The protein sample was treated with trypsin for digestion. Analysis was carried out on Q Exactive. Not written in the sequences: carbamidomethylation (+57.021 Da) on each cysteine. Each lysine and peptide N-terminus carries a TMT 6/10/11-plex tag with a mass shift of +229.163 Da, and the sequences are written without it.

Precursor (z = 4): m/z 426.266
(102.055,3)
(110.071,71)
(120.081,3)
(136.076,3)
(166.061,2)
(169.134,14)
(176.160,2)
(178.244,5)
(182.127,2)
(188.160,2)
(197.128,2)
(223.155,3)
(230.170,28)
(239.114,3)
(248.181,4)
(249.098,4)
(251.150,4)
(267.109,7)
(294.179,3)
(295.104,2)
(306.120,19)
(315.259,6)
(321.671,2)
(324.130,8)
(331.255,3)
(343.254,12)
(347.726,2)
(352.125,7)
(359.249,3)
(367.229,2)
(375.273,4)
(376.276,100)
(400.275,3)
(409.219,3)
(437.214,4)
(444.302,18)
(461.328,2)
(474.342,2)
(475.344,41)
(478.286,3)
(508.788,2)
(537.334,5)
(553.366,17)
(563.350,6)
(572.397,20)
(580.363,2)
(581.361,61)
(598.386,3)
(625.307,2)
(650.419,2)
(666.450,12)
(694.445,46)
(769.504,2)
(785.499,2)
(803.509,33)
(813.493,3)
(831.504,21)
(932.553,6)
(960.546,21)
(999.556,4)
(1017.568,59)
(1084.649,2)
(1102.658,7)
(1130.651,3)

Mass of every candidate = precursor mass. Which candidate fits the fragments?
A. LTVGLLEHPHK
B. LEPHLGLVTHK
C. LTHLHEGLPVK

Which one? C, LTHLHEGLPVK. Tally of matched b and y ions: 4 for A, 2 for B and 12 for C.

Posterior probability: 99%
Peak identities: y1 376.276, y2 475.344, y3 572.397, b1 343.254, b2 444.302, b3 581.361, b4 694.445, b4^2 347.726, b5 831.504, b6 960.546, b7 1017.568, b8 1130.651, y1-17 359.249, b3-18 563.350, b5-18 813.493, b7-18 999.556, a1 315.259, a3 553.366, a4 666.450, a5 803.509, a6 932.553, a8 1102.658, internal-PV-28 169.134, internal-PV 197.128, internal-HL-28 223.155, internal-TH 239.114, internal-HE-18 249.098, internal-HL 251.150, internal-HE 267.109, internal-HEG-18 306.120, internal-HEG 324.130, internal-LHEG 437.214, imm(E) 102.055, imm(H) 110.071, cleaved tag 230.170